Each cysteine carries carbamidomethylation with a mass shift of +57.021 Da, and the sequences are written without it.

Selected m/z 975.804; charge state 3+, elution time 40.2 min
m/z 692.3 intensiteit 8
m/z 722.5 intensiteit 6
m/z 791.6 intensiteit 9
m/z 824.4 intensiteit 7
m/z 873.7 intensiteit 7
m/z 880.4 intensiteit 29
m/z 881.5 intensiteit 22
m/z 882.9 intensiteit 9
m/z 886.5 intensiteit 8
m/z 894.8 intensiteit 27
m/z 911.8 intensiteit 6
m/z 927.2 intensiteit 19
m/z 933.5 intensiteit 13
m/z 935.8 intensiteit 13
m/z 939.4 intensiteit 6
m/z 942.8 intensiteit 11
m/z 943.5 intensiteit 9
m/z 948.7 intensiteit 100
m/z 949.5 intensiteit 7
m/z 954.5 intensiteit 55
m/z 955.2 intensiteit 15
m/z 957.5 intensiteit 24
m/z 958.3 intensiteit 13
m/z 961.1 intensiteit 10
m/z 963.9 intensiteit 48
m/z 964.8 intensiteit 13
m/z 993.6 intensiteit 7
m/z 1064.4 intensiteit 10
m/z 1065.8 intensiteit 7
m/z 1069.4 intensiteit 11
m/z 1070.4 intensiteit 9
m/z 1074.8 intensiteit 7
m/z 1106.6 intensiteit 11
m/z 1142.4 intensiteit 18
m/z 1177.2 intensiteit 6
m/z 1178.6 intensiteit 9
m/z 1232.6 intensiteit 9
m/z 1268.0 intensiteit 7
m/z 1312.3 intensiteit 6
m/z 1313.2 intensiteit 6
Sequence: EDM[Oxidation]HNASALAGM[Oxidation]AFTNASLGLVHSLAHK [0.90]
Mods: oxidation on M3 and oxidation on M12 | Chemical formula: C124H197N37O41S2 | Calculated mass: 2924.3909 Da | Species: Acetobacterium wieringae | Order taken from the database: E1-N5, S7-A10, G11-N16, L19-V22, H23-K28
Fragment annotation:
y6	692.3
y16-H2O²⁺	824.4
b17²⁺	882.9
y8-H2O	886.5
y18²⁺	935.8
y10	1074.8
y22²⁺	1106.6
y23²⁺	1142.4
b23-H2O²⁺	1177.2
y12	1232.6

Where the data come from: The study's record names Acetobacterium wieringae and Anaerotignum neopropionicum DSM 3847. Conditions of this sample: strain: Acetobacterium wieringae strain JM + Anaerotignum neopropionicum DSM 3847; material: cell pellet; treatment: carbon monoxide with 20 mM acetate; medium: basal medium with 1 mM formate, 0.1 g/L yeast extract, 20 mM acetate, CO/N2/CO2 (50:30:20) headspace; time: day 4; extract: SDS lysate, in-gel trypsin digest; fraction: gel slice 2. enzyme=trypsin. Mass spectrometer: LTQ Orbitrap. Fragmentation method: CID. Fragment masses are of low resolution, good to about 0.5 m/z.